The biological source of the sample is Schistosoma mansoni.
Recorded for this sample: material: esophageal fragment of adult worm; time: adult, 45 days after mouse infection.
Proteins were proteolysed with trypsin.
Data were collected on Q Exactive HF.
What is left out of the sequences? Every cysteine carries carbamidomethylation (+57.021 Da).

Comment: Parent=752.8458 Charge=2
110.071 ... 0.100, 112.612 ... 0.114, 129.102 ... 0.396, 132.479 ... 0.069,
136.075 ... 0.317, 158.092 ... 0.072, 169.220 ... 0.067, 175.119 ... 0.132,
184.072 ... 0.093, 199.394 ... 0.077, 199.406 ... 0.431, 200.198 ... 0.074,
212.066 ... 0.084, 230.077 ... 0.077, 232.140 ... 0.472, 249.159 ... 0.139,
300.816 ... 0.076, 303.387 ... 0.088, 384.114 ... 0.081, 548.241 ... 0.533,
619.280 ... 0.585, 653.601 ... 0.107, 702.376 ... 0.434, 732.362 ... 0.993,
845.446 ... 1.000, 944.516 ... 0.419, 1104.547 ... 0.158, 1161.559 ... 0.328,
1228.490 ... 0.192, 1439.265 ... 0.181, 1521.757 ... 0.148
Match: NNDGCVILASNDGR
Match confidence: 98%
Modifications: only the fixed ones
Elemental formula: C58H97N21O24S
Theoretical neutral mass: 1503.6736 Da
Intensity explained: 61%
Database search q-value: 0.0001
Taxon: Schistosoma mansoni
Measured neutral mass: 1503.677 Da
Assignments:
175.119,y(1)
232.140,y(2)
548.241,y(5)
619.280,y(6)
732.362,y(7)
845.446,y(8)
944.516,y(9)
1104.547,y(10)
1161.559,y(11)
158.092,y(1)-NH3
212.066,b(2)-NH3
384.114,b(4)-NH3
230.077,internal-ND